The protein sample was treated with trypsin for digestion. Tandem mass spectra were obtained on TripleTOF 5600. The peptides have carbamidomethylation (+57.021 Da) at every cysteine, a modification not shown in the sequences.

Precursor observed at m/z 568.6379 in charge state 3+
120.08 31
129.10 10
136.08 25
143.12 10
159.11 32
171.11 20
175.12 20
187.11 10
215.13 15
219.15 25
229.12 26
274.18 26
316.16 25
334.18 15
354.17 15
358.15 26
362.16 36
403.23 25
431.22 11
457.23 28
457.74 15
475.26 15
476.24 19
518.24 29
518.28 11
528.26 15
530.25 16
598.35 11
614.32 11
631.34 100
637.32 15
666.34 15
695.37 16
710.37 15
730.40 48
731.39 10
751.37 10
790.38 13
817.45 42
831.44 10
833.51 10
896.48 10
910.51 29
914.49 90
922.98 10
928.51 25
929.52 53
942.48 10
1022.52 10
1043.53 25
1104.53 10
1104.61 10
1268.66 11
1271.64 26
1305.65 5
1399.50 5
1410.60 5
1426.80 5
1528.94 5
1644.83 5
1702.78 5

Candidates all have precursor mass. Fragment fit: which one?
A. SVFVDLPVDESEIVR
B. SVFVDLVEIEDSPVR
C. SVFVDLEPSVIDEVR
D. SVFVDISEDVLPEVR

Result: C, SVFVDLEPSVIDEVR.

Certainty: 0.90
What each peak is: 175.12 is y1; 274.18 is y2; 403.23 is y3; 631.34 is y5; 730.40 is y6; 817.45 is y7; 914.49 is y8; 457.74 is y8^2; 1043.53 is y9; 1271.64 is y11; 187.11 is b2; 334.18 is b3; 790.38 is b7; 614.32 is y5-NH3; 896.48 is y8-H2O; 316.16 is b3-H2O; 530.25 is b5-H2O; 159.11 is a2; 229.12 is internal-DL; 457.23 is internal-VDLE; 120.08 is imm. F